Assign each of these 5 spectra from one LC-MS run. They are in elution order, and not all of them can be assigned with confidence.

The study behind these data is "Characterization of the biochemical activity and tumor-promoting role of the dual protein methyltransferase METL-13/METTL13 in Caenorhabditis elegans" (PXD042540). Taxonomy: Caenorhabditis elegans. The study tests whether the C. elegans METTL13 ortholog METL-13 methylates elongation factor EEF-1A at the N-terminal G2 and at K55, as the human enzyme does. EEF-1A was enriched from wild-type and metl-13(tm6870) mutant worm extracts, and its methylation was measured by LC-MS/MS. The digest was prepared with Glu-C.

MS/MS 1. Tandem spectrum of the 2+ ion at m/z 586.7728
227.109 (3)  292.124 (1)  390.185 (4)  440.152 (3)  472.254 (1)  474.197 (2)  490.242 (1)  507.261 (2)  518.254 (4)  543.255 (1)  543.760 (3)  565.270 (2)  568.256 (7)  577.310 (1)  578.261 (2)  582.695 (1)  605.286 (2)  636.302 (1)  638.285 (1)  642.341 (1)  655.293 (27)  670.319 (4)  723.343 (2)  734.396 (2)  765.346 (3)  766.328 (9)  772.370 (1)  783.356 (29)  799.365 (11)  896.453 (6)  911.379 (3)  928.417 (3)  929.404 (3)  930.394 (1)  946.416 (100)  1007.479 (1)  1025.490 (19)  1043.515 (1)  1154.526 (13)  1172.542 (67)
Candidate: [Delta:H(2)C(2)]-SLYQSKYEE
ID confidence: 75%
Assigned peaks:
946.416,y7+
1172.542,parent+
783.356,y6+
655.293,y5+
1025.490,b8+
766.328,y6-NH3+
568.256,y4+
896.453,b7+
518.254,b4+
765.346,y6-H2O+
929.404,y7-NH3+
928.417,y7-H2O+
578.261,parent-NH3++
605.286,b5+
1007.479,b8-H2O+

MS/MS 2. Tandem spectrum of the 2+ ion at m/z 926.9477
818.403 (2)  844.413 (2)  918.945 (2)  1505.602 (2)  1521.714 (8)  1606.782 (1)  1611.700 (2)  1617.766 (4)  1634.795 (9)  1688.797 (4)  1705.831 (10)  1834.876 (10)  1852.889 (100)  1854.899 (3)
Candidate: QLLNNM[Oxidation]RSQYEQLAE
ID confidence: 60%
Assigned peaks:
1852.889,parent+
1705.831,b14+
1634.795,b13+
1521.714,b12+
1688.797,b14-NH3+
1617.766,b13-NH3+
844.413,b14-H2O++

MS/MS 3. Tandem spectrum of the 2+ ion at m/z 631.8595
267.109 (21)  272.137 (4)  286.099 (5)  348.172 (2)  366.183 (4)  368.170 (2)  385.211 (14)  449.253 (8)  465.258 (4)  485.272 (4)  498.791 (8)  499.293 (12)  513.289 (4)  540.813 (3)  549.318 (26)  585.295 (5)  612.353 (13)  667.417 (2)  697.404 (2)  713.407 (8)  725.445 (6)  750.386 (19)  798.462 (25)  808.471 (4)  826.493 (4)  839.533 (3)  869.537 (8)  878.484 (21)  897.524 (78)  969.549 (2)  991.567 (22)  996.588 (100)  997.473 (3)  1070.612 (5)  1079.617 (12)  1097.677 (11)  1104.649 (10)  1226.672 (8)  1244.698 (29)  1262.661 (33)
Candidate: TGIIKPGMVVTF
ID confidence: 99%
Assigned peaks:
996.588,b10+
897.524,b9+
549.318,b11++
798.462,b8+
991.567,y9+
878.484,y8+
750.386,y7+
1079.617,b11-H2O+
1104.649,y10+
498.791,b10++
540.813,b11-NH3++
667.417,b7+

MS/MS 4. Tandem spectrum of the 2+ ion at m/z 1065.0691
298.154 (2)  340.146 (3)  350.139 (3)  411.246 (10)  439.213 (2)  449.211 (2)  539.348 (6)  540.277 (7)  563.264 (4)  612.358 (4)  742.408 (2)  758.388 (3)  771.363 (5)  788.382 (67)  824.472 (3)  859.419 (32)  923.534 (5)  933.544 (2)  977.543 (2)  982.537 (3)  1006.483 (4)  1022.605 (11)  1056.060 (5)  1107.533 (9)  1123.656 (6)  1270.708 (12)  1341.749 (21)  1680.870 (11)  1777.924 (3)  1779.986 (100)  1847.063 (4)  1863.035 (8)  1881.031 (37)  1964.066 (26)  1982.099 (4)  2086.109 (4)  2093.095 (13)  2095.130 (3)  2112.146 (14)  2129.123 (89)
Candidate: [Delta:H(2)C(2)]-TGIIKPGMVVTFAPQNVTTE
ID confidence: 75%
Assigned peaks:
1779.986,b17+
2129.123,parent+
788.382,y7+
1881.031,b18+
859.419,y8+
1964.066,b19-H2O+
1341.749,b13+
1270.708,b12+
1022.605,b10+
1107.533,y10+
1863.035,b18-H2O+
540.277,PQNVT internal
1123.656,b11+
539.348,b5+
771.363,y7-NH3+
923.534,b9+
1056.060,parent-H2O++
1006.483,y9+
1982.099,b19+
563.264,y5+
824.472,b8+
982.537,b19-H2O++

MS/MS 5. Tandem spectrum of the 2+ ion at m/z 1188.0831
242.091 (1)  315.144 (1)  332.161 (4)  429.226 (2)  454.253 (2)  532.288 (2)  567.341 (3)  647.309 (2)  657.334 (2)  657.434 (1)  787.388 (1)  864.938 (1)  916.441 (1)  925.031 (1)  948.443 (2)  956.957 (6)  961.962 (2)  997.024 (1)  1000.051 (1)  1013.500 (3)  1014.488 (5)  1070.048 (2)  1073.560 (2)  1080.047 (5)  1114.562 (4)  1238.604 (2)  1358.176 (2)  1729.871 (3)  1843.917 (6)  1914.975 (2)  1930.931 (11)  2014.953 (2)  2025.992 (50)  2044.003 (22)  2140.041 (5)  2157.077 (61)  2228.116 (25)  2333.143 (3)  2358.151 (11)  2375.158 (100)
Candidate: [Delta:H(2)C(2)]-TNVILSM[Oxidation]DNNRSLDLDSIIAE
ID confidence: 35%
Assigned peaks:
2375.158,parent+
2157.077,b19+
2025.992,b18-H2O+
2228.116,b20+
2044.003,b18+
1930.931,b17+
956.957,b17-H2O++
1843.917,b16+
2140.041,b19-NH3+
1114.562,b20++
567.341,b5+
1013.500,b18-H2O++
1070.048,b19-H2O++
532.288,y5+
916.441,b8+
864.938,b15++